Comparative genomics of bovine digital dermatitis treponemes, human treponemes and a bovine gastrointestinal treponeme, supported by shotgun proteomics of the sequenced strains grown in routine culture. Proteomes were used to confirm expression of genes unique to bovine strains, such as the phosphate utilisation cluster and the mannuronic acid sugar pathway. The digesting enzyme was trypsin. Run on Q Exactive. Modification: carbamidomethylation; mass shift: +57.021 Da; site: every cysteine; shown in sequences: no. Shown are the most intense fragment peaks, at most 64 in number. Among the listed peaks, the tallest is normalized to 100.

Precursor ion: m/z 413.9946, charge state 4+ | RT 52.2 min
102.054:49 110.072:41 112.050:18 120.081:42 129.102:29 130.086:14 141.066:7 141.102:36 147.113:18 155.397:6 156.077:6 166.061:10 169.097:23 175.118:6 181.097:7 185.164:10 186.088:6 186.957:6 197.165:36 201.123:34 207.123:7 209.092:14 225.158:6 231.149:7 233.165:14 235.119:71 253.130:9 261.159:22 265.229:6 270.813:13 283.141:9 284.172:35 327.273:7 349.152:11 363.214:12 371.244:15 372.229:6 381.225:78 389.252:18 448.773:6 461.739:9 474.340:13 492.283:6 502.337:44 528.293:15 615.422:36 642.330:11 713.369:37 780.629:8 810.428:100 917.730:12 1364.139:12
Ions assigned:
mz,ion
147.11,y1 +K
284.17,y2 +H
381.23,y3 +P
528.29,y4 +F
642.33,y5 +N
713.37,y6 +A
810.43,y7 +P
270.81,y7(3+)
389.25,b3 +KLF
502.34,b4 +L
615.42,b5 +L
129.10,y1-H2O
130.09,y1-NH3
363.21,y3-H2O
225.16,b2-NH3
371.24,b3-H2O
372.23,b3-NH3
141.10,PA-CO internal
169.10,PA internal
186.09,AN internal
207.12,PH-CO internal
233.17,LF-CO internal
235.12,PH internal
261.16,LF internal
283.14,PAN internal
102.05,imm(E)
110.07,imm(H)
120.08,imm(F)
Top hit: KLFLLVEPANFPHK, probability 99%
Modifications: none
Elemental formula: C81H125N19O18
Monoisotopic mass: 1651.9450 Da
Share of listed intensity explained: 75%
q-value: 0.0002
Protein match: Uncharacterized protein (TPE_2369, S6A1Q5)
Position in protein: 65-78
Neutral mass: 1651.949 Da